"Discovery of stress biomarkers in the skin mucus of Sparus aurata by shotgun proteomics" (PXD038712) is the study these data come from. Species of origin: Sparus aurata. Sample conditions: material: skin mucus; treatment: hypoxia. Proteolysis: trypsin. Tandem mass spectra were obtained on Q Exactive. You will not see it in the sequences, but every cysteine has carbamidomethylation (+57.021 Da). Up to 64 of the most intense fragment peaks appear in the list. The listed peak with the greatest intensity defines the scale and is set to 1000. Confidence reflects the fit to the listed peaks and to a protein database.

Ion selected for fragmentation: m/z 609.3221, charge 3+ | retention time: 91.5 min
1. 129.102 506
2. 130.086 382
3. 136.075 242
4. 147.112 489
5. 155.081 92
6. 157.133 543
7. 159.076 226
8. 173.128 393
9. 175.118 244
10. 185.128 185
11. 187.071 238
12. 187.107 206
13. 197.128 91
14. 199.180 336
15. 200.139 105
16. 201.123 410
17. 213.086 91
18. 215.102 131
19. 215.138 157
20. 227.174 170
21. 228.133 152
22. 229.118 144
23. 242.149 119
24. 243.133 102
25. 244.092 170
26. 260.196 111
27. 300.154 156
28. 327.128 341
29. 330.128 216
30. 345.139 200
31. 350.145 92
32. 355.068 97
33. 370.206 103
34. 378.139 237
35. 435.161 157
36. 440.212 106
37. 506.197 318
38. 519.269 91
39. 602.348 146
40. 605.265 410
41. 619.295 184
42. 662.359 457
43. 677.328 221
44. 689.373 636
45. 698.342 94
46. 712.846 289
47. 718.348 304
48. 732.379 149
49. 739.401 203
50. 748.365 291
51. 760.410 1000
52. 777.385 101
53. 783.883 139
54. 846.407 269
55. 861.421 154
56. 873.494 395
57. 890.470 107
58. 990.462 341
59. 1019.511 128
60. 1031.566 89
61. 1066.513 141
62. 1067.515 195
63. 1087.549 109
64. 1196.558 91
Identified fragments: y1 at 147.112; y2 at 260.196; y6 at 602.348; y7 at 739.401; y7++ at 370.206; b3 at 378.139; b4 at 435.161; b5 at 506.197; b6 at 605.265; b7 at 718.348; b8 at 846.407; b10 at 1087.549; b12++ at 677.328; b13++ at 712.846; b14++ at 748.365; b15++ at 783.883; y1-H2O at 129.102; y1-NH3 at 130.086; a2 at 213.086; a3 at 350.145; internal GAV at 228.133
Shortlist:
* (pyro)-QEHGAVLQLQHEAAALK - 99%
Modifications: cyclisation to pyroglutamate on the N-terminus
Formula: C80H128N24O25
Calculated mass: 1824.9482 Da
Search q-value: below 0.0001
Source protein: Plectin b (LOC115567390, A0A671WSJ2)
Protein positions: 1652-1668
Organism: Sparus aurata
Precursor neutral mass: 1824.944 Da